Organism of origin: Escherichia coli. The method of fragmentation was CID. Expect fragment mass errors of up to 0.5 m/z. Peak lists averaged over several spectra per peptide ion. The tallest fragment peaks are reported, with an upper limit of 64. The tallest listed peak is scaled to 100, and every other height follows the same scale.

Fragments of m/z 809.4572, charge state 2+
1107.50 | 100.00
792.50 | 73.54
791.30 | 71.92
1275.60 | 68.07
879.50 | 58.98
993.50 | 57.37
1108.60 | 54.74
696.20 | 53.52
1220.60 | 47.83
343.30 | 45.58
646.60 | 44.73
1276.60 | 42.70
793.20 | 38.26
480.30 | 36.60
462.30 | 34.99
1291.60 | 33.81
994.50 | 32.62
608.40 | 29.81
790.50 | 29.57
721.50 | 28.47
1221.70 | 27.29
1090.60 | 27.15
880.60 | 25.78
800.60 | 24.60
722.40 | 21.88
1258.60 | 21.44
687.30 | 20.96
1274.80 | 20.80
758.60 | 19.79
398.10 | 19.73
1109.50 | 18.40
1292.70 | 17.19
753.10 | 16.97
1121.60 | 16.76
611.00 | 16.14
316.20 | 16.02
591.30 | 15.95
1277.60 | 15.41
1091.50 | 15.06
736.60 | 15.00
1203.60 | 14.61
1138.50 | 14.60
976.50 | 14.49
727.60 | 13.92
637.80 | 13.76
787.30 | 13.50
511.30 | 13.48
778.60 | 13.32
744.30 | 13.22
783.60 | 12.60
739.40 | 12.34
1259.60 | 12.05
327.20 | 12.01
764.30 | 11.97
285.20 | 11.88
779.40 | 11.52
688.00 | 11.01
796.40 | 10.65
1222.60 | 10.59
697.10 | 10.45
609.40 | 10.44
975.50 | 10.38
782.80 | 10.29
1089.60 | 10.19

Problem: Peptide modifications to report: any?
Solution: No.

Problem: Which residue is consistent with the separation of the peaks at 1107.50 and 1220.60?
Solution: Gap: 113.10 | Match: leucine or isoleucine (L/I) | Residue mass: 113.08

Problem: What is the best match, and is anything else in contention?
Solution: INVALNNGTLQHPVK [very strong]

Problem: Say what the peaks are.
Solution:
1107.50	y10
1275.60	b12
879.50	y8
993.50	y9
1108.60	y10 iso1
696.20	y13^2
1220.60	y11
343.30	y3
646.60	y12^2
1276.60	b12 iso1
480.30	y4
462.30	y4-18
1291.60	y12
994.50	y9 iso1
608.40	y5 or b6-17
721.50	y6
1221.70	y11 iso1
1090.60	y10-17
880.60	y8 iso1
800.60	precursor-18^2
1258.60	b12-17
398.10	b4
1292.70	y12 iso1
753.10	y14^2
1121.60	b11-17
611.00	y11^2
591.30	y5-17
1091.50	y10-17 iso1
1203.60	y11-17
1138.50	b11
976.50	y9-17
511.30	b5
739.40	b7
1259.60	b12-17 iso1
327.20	b3
796.40	b8
975.50	y9-18
1089.60	y10-18

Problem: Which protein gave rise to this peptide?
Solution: Small ribosomal subunit protein uS5 (rpsE, P0A7W1), residues 72 to 86.

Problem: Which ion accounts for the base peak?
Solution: What appears at m/z 1107.50 is y10, namely the last 10 residues (NNGTLQHPVK), charge 1+.

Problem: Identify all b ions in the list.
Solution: b3, b4, b5, b7, b8, b11 and b12.

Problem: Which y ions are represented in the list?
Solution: y3, y4, y6, y8, y9, y10, y11, y12, y13 and y14.